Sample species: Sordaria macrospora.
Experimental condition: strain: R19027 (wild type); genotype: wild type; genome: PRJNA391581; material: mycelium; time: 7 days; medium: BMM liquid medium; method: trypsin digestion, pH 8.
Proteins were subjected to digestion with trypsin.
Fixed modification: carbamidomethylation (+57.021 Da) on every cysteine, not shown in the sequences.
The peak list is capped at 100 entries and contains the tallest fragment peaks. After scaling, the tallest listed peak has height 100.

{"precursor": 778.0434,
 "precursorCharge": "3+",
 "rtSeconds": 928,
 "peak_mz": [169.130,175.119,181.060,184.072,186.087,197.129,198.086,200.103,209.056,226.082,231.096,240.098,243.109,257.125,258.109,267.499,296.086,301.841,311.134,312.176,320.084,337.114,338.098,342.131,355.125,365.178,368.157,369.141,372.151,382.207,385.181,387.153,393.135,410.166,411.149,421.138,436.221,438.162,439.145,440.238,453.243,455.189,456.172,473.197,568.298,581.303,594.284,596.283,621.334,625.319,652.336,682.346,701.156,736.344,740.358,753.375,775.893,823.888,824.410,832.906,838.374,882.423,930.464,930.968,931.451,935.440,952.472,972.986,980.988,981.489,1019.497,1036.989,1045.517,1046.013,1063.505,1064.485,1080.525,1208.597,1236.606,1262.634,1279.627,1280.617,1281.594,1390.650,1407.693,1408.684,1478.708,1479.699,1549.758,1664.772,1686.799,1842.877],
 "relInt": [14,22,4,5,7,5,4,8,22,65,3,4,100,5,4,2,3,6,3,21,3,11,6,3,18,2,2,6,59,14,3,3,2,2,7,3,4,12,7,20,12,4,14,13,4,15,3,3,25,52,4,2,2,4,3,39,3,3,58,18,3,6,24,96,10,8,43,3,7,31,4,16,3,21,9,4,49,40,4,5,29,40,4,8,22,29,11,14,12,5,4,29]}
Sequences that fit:
  NQETPVNAAQAQQQAQGQQHR | 0.99
Elemental formula: C93H150N36O35
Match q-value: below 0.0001
Neutral mass: 2331.108 Da
Termini: one end was not made by the enzyme
Residues the ladder does not order: N1-Q2, P5-N7
Peak annotations: 243.109 [b2] | 226.082 [b2-NH3] | 372.151 [b3] | 824.410 [y7] | 625.319 [y5] | 1080.525 [y9] | 952.472 [y8] | 1208.597 [y10] | 753.375 [y6] | 1279.627 [y11] | 1842.877 [y17-NH3] | 930.464 [y17++] | 1407.693 [y12] | 175.119 [y1] | 312.176 [y2] | 440.238 [y3] | 355.125 [b3-NH3] | 1036.989 [y19-NH3++] | 581.303 [int. PVNAAQ] | 1479.699 [y13 13C] | 456.172 [b4-NH3] | 382.207 [int. PVNA] | 473.197 [b4] | 1549.758 [y14] | 453.243 [int. PVNAA] | 1478.708 [y13] | 1063.505 [y9-NH3] | 200.103 [int. AQ] | 935.440 [y8-NH3] | 1390.650 [y12-NH3] | 980.988 [y18++] | 186.087 [int. NA] | 257.125 [int. QQ] | 197.129 [int. PV] | 736.344 [y6-NH3] | 568.298 [y4] | 258.109 [int. QE] | 240.098 [int. QE-H2O] | 455.189 [b4-H2O] | 231.096 [int. ET] | 385.181 [int. QQQ] | 1045.517 [y19++] | 823.888 [y15-NH3++] | 596.283 [y10-NH3++]